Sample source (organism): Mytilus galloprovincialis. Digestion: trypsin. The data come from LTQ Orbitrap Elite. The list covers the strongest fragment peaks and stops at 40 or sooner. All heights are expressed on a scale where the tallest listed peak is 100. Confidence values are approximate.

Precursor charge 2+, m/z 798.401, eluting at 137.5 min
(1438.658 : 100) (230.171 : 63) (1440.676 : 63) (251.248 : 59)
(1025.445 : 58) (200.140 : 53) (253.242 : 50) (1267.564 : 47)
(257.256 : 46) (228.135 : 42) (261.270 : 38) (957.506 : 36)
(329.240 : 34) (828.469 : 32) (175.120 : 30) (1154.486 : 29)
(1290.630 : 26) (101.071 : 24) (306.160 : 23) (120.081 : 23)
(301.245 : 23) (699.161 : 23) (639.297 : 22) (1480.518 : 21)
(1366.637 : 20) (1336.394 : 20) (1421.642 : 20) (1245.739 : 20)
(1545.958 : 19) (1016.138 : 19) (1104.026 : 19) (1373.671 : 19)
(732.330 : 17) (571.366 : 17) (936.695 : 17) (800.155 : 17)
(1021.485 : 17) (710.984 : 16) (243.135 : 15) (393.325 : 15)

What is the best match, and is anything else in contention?
(+229.16)-VLEAGEEFGEMR [99%]

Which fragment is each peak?
175.120 y1; 306.160 y2; 639.297 y5; 1025.445 y9; 1154.486 y10; 1267.564 y11; 329.240 b1; 571.366 b3; 828.469 b6; 957.506 b7; 1290.630 b10; 301.245 a1; 120.081 F immonium; 230.171 tag ion

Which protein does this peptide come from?
DUF4200 domain-containing protein (MGAL_10B065704, A0A8B6HP77), residues 150 to 161 (shared; other genes: 1).

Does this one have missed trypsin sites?
No.

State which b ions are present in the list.
b1, b3, b6, b7 and b10.

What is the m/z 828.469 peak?
Identity of m/z 828.469: b6 - the first 6 residues (VLEAGE), charge 1+.